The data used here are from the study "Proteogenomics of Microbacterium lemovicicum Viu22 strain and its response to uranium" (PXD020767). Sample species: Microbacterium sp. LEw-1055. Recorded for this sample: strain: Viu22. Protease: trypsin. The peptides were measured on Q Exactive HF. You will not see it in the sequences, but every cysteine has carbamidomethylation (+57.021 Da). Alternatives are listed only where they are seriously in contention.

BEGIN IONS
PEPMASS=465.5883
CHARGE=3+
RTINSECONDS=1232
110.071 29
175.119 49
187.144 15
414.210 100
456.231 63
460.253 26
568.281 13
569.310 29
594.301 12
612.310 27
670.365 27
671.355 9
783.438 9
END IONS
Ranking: {"RAADPTLTIGSHR": "99%"}
Modified residues: none; Molecular formula: C58H99N21O19; Monoisotopic mass: 1393.7426 Da; Precursor error: +0.3 ppm; Explained intensity: 82%; Cleavages seen: 6 of 12; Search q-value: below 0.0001; Observed mass: 1393.743 Da; Stretches of unproven order: R1-D4, P5-T6, G10-H12
Fragment assignments: b4 = 414.210, y4 = 456.231, y1 = 175.119, y5 = 569.310, imm(H) = 110.071, y6 = 670.365, b6 = 612.310, b6-H2O = 594.301